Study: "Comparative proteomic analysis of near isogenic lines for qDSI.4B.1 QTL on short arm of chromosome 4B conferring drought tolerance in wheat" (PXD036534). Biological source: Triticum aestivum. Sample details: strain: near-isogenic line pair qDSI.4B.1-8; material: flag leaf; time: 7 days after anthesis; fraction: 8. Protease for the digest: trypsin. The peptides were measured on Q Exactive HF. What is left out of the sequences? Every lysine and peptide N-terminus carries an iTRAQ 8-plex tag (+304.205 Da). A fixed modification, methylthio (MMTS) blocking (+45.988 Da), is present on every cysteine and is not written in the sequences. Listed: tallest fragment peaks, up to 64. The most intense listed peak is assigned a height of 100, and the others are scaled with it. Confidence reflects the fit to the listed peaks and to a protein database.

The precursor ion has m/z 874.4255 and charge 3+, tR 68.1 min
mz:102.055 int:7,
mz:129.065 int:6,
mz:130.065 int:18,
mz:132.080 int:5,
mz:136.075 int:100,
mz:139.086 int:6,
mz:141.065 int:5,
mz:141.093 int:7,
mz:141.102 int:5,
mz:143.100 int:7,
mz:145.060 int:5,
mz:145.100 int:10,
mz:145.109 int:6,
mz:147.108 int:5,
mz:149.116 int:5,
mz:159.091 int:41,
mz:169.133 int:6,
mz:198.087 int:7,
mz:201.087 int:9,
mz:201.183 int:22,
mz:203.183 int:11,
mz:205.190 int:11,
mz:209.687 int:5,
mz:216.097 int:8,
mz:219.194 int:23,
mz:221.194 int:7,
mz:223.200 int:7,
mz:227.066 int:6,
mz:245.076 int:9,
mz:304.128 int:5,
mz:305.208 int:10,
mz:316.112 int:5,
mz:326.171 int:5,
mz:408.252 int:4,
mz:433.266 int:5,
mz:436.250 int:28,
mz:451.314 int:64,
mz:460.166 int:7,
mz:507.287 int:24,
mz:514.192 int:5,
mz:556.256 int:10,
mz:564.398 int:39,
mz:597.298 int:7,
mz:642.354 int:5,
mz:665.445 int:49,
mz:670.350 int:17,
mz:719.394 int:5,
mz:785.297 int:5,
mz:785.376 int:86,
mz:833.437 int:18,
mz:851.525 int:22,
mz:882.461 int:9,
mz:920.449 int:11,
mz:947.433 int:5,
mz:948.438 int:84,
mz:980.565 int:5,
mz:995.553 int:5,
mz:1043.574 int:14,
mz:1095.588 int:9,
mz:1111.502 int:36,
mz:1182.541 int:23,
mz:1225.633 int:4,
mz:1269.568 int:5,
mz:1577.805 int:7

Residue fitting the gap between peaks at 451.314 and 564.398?
Spacing 113.084 -> leucine or isoleucine (L/I), residue mass 113.084.

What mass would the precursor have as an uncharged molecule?
2620.255 Da; that is (m/z − 1.00728) times 3.

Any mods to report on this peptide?
None.

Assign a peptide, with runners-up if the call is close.
MAYDYYASGAEDEWTLK
Estimated confidence: almost certain

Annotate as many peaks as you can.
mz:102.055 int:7 [immonium E],
mz:129.065 int:6 [internal GA],
mz:130.065 int:18 [?],
mz:132.080 int:5 [?],
mz:136.075 int:100 [immonium Y],
mz:139.086 int:6 [?],
mz:141.065 int:5 [?],
mz:141.093 int:7 [?],
mz:141.102 int:5 [?],
mz:143.100 int:7 [?],
mz:145.060 int:5 [internal SG],
mz:145.100 int:10 [?],
mz:145.109 int:6 [?],
mz:147.108 int:5 [?],
mz:149.116 int:5 [?],
mz:159.091 int:41 [immonium W],
mz:169.133 int:6 [?],
mz:198.087 int:7 [internal ASG-H2O],
mz:201.087 int:9 [internal AE],
mz:201.183 int:22 [?],
mz:203.183 int:11 [?],
mz:205.190 int:11 [?],
mz:209.687 int:5 [?],
mz:216.097 int:8 [internal ASG],
mz:219.194 int:23 [?],
mz:221.194 int:7 [?],
mz:223.200 int:7 [?],
mz:227.066 int:6 [internal ED-H2O],
mz:245.076 int:9 [internal ED],
mz:304.128 int:5 [?],
mz:305.208 int:10 [tag ion],
mz:316.112 int:5 [internal AED],
mz:326.171 int:5 [?],
mz:408.252 int:4 [a1],
mz:433.266 int:5 [?],
mz:436.250 int:28 [b1],
mz:451.314 int:64 [y1],
mz:460.166 int:7 [?],
mz:507.287 int:24 [b2],
mz:514.192 int:5 [?],
mz:556.256 int:10 [?],
mz:564.398 int:39 [y2],
mz:597.298 int:7 [?],
mz:642.354 int:5 [a3],
mz:665.445 int:49 [y3],
mz:670.350 int:17 [b3],
mz:719.394 int:5 [?],
mz:785.297 int:5 [?],
mz:785.376 int:86 [b4],
mz:833.437 int:18 [?],
mz:851.525 int:22 [y4],
mz:882.461 int:9 [?],
mz:920.449 int:11 [a5],
mz:947.433 int:5 [?],
mz:948.438 int:84 [b5],
mz:980.565 int:5 [y5],
mz:995.553 int:5 [?],
mz:1043.574 int:14 [?],
mz:1095.588 int:9 [y6],
mz:1111.502 int:36 [b6],
mz:1182.541 int:23 [b7],
mz:1225.633 int:4 [?],
mz:1269.568 int:5 [b8],
mz:1577.805 int:7 [?]
Probable co-eluting peptide: QSQANPLPVEEQIATIYTGTR/3 at m/z 874.13, with y5 597.30, b4 719.39, b5 833.44, y8 882.46, b7 1043.57, y14 1577.81